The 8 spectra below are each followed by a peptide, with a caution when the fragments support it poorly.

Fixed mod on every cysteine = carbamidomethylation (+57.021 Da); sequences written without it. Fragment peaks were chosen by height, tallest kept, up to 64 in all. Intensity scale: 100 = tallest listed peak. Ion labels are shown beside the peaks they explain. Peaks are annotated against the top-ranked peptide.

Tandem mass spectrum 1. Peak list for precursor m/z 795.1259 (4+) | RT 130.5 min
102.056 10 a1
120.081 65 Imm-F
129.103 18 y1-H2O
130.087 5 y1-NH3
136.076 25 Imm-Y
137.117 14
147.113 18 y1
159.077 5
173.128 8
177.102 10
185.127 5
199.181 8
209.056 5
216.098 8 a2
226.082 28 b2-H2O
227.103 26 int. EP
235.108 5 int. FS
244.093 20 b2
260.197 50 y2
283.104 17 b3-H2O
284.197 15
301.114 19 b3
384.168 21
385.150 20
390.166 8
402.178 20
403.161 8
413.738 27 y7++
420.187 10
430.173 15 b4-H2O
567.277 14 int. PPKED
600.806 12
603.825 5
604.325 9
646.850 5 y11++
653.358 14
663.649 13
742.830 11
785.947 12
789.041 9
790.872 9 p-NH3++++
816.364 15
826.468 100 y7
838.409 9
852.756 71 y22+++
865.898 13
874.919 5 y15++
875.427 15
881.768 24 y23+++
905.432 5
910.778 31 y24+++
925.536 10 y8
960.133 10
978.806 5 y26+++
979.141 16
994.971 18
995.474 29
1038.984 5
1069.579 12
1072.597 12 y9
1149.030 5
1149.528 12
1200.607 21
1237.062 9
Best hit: ENGFSSPPQIKDEPEDDGYFVPPKEDIK
Match confidence: 0.90

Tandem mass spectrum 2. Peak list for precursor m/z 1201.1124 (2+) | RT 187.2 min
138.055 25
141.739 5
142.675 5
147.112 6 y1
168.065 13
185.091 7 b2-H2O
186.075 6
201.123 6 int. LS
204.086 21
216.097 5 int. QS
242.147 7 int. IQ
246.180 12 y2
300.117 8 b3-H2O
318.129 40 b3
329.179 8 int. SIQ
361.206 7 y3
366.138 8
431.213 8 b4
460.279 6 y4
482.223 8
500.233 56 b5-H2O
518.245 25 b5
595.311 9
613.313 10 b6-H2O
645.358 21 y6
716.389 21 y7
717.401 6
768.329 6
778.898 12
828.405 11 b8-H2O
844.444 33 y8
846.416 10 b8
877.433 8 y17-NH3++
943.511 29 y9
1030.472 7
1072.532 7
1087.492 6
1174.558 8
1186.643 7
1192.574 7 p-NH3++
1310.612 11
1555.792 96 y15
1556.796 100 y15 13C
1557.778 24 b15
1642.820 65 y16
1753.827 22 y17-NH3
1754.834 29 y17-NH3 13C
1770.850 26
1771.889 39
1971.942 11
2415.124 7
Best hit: TTDLSIQSPSADLEVQAGQVDVK
Match confidence: 0.70
Lower-ranked matches: TTDLSIQSPSADLEVQAGQVN(+0.98)VK (0.20)
The fragments do not clearly separate these candidates.

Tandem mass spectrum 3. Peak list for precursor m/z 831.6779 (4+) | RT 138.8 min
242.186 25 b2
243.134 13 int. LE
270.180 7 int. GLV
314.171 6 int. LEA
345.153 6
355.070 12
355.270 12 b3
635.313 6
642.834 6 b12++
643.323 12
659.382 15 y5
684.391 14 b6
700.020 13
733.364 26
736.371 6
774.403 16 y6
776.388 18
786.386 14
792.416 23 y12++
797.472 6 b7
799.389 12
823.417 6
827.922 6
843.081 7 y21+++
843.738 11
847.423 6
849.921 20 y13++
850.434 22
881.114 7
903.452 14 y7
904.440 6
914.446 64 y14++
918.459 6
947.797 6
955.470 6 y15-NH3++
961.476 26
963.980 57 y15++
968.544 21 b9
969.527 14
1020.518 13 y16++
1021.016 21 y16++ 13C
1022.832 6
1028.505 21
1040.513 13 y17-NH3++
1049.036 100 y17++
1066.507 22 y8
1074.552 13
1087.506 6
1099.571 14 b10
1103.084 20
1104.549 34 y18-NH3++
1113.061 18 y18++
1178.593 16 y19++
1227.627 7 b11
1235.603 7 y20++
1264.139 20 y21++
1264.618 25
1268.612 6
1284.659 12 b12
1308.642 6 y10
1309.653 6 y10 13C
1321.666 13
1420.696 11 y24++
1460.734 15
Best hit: LKLEAELGNMQGLVEDFKNKYEDEINKR
Match confidence: 0.99

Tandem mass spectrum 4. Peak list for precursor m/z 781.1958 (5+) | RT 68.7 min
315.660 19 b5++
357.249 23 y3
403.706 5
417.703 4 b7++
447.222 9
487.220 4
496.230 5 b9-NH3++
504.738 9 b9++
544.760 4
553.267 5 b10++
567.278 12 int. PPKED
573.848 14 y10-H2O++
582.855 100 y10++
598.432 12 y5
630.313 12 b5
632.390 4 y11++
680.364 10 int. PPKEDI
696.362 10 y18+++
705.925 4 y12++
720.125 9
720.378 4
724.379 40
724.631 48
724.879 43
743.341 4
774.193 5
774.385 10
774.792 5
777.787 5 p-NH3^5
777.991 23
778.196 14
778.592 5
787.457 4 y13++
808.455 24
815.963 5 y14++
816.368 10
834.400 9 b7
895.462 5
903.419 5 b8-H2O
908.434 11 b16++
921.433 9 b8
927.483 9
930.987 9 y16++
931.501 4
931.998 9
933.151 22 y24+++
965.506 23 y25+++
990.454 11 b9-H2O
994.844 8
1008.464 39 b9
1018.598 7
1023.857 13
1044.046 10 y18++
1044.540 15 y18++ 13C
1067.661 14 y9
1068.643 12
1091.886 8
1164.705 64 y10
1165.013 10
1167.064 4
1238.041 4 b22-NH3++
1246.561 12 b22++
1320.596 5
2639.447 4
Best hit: KEKEN(+0.98)GFSSPPQIKDEPEDDGYFVPPKEDIKPLK
Match confidence: 0.90

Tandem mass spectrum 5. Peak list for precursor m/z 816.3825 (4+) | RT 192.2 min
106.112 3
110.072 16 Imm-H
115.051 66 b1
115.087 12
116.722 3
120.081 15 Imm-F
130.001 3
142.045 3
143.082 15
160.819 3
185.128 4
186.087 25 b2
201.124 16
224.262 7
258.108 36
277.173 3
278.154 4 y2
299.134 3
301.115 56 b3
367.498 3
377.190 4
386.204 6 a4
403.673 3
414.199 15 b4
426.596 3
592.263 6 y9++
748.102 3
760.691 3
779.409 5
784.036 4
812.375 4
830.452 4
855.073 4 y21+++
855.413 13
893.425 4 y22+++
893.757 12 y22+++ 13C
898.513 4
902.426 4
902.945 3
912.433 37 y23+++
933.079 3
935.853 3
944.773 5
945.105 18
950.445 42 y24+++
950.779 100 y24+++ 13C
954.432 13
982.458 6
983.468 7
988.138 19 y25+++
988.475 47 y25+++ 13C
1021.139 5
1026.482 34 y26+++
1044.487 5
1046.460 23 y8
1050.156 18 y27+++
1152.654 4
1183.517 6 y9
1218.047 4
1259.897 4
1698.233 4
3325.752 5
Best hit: (+43.01)-AADLNGDLTATREEFTAFLHPEEFEHMK
Match confidence: 0.90

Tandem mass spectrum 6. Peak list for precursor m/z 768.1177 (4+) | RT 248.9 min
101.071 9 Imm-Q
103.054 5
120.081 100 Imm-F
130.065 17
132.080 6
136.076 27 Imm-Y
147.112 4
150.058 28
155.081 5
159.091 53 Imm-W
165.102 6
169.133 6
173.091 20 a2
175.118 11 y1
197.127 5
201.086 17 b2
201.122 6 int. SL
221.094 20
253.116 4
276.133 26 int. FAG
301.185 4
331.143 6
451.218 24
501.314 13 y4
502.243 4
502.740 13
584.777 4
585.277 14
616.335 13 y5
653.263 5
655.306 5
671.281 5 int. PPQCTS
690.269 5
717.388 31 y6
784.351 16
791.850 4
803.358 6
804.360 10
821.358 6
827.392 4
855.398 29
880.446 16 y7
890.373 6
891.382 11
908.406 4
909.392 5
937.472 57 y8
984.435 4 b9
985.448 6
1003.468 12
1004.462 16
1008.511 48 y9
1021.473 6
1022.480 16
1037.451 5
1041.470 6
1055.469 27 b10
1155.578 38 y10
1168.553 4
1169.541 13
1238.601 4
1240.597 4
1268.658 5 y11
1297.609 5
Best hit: AEPPQCTSLAWSADGQTLFAGYTDNLVR with an M+1 precursor
Match confidence: 0.90

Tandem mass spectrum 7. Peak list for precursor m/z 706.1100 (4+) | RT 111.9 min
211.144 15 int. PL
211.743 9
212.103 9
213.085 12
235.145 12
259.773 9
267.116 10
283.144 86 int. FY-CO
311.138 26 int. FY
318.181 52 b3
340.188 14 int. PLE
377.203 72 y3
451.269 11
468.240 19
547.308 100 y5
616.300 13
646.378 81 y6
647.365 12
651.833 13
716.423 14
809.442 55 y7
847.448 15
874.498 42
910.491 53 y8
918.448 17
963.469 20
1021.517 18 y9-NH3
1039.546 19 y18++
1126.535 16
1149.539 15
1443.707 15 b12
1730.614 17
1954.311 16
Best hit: GLFYFDNSFRPVPLEQTYVGITEK with an M+1 precursor
Match confidence: 0.85
Lower-ranked matches: GLFYFDNSFRPVPLEQ(+0.98)TYVGITEK (0.05)
Deamidation and a 13C precursor both add about 1 Da.

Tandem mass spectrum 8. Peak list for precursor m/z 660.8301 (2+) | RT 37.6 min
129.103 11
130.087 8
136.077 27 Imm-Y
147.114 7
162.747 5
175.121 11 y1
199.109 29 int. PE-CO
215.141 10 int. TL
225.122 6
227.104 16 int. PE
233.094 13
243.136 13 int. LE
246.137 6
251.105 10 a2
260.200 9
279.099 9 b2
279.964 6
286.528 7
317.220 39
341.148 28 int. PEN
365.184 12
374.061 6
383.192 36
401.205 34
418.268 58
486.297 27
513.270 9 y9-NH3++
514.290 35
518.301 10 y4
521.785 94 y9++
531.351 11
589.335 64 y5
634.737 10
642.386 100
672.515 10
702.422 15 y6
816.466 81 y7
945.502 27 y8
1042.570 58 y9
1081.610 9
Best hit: YN(+0.98)PENLATLER
Match confidence: 0.99

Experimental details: The sample was taken from Homo sapiens. Cleavage enzyme: trypsin. Ions fragmented via HCD.